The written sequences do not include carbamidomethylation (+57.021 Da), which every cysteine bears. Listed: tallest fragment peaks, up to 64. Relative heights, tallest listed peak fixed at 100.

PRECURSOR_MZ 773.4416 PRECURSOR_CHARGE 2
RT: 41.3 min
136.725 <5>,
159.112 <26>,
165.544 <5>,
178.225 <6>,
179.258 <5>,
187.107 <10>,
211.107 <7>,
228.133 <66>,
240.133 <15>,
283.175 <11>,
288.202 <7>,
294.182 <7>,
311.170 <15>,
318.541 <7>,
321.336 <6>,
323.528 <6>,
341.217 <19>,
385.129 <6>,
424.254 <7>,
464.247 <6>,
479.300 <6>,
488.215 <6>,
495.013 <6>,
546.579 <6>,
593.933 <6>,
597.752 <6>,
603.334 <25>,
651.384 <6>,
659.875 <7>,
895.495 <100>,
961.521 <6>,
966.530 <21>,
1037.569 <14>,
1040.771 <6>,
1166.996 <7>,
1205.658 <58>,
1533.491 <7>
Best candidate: VQLPAAAPGPVQELR
How sure: probable
Theoretical neutral mass: 1544.8675 Da | Error: +0.8 ppm | Cleavages seen: 6 of 14 | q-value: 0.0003 | Protein match: Signal peptide peptidase SppA, 67K type (sppA, A0QSH0) | Residues: 87-101 | Measured neutral mass: 1544.869 Da | Order not fixed by the main ion series: V1-Q2, P4-A5, P8-E13, L14-R15
Assignments: 288.20: y(2); 895.50: y(8); 966.53: y(9); 1037.57: y(10); 1205.66: y(12); 603.33: y(12)²⁺; 659.88: y(13)²⁺; 228.13: b(2); 341.22: b(3); 651.38: b(7); 211.11: b(2)-NH3; 240.13: PAA internal; 311.17: PAAA internal

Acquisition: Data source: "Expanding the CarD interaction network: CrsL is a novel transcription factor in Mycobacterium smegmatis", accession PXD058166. Organism of origin: Mycolicibacterium smegmatis. Recorded for this sample: material: cells; genotype: ApeB-FLAG; treatment: anhydrotetracycline induction; dose: 10 ng/mL anhydrotetracycline; time: exponential phase (6 h); medium: Middlebrook 7H9 with 0.2% glycerol and 0.05% Tween 80; extract: anti-FLAG immunoprecipitation eluate. Protein digestion was performed with trypsin. The instrument was Orbitrap Fusion Lumos, and the fragmentation method was HCD.